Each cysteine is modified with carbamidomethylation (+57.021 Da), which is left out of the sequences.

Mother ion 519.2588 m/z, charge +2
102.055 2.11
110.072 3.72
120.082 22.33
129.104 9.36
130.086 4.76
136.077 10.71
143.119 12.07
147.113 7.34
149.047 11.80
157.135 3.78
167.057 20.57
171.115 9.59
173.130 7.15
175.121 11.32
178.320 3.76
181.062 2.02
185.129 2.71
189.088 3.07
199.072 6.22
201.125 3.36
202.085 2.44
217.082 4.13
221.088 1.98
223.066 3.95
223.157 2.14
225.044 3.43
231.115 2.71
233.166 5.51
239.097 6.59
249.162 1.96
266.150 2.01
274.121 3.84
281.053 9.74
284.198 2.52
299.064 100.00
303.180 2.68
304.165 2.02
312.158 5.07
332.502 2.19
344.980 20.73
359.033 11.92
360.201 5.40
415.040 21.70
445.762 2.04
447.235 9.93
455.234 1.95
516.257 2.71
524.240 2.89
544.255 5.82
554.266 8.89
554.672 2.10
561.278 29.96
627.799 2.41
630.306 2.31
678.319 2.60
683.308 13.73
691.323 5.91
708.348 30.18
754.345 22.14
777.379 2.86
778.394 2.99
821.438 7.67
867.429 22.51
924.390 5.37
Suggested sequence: ESLFNSGQR, probability 99%
Monoisotopic mass: 1036.4938 Da
Precursor error: +8.9 ppm
Intensity explained: 27%
Backbone bonds with an ion: 7 of 8
Precursor neutral mass: 1036.503 Da
Peak assignments:
m/z 175.121: y1
m/z 303.180: y2
m/z 360.201: y3
m/z 447.235: y4
m/z 561.278: y5
m/z 708.348: y6
m/z 821.438: y7
m/z 217.082: b2
m/z 678.319: b6
m/z 544.255: y5-NH3
m/z 691.323: y6-NH3
m/z 199.072: b2-H2O
m/z 312.158: b3-H2O
m/z 102.055: a1
m/z 189.088: a2
m/z 120.082: imm F

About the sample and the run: Digestion protease: trypsin. The spectra come from Orbitrap Fusion Lumos, and fragmentation was by HCD.